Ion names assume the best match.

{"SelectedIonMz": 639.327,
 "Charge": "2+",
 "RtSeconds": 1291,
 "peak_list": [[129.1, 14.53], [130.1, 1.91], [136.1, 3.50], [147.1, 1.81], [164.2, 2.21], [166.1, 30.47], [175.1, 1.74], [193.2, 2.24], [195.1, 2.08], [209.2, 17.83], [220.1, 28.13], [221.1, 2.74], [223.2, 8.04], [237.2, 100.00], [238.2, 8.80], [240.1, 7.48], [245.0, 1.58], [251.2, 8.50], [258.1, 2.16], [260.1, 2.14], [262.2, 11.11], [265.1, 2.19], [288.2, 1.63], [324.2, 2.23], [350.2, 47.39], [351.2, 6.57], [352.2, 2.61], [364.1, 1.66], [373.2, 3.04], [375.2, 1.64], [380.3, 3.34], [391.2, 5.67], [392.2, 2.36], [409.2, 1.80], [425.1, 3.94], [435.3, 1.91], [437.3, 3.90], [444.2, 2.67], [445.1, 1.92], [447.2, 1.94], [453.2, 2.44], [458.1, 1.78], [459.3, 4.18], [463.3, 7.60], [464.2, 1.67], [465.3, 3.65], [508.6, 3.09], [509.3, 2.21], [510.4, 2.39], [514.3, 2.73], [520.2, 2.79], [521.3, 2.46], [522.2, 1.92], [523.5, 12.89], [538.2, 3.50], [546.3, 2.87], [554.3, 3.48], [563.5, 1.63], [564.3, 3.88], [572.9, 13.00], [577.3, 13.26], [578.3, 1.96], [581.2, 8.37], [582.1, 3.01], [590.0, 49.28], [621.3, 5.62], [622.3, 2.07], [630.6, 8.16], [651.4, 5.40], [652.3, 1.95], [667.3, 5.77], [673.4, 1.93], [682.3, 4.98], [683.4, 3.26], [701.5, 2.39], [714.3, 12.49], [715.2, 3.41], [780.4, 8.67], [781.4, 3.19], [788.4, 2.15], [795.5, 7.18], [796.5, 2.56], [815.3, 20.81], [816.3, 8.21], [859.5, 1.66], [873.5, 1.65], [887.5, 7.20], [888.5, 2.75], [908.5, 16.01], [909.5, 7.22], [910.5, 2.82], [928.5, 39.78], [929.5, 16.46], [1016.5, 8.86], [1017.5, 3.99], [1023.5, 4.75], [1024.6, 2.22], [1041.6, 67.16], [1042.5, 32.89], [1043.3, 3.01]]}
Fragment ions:
ion	m/z
b(2)	237.2
y(9)	1041.6
y(10)^2+	590.0
b(3)	350.2
y(8)	928.5
y(9) isotope	1042.5
b(2)-NH3	220.1
y(7)	815.3
a(2)	209.2
y(8) isotope	929.5
y(5)	577.3
b(10)^2+	572.9
y(6)	714.3
y(2)	262.2
b(9)	1016.5
y(7) isotope	816.3
parent-H2O^2+	630.6
b(4)	463.3
b(8)	887.5
b(3) isotope	351.2
y(3)	391.2
y(9)-H2O	1023.5
b(9) isotope	1017.5
b(5)	564.3
y(6) isotope	715.2
y(3)-H2O	373.2
b(5)-H2O	546.3
y(4)	520.2
b(8) isotope	888.5
b(6)	701.5
y(5) isotope	578.3
b(4) isotope	464.2
First choice: VHIITHGEEKD
Estimated confidence: 0.99
Modified residues: none
Calculated monoisotopic mass: 1276.6412 Da
Matched intensity: 66%
Protein match: Myosin regulatory light chain 2, ventricular/cardiac muscle isoform (MYL2, P10916)
Location: 156-166
Protein's organism: Homo sapiens
Specificity: one end was not made by the enzyme
Order not shown by the fragments: none

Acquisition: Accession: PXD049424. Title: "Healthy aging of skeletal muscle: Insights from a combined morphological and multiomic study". Material from Homo sapiens was analysed. Experimental condition: material: skeletal muscle biopsy; clinical group: healthy (no neuromuscular disorder); extract: whole tissue protein lysate, tryptic digest. Cleavage enzyme: trypsin. The fragmentation method was HCD, and the measurements were made on Orbitrap Fusion Lumos. Fragment m/z values are accurate only to about 0.5.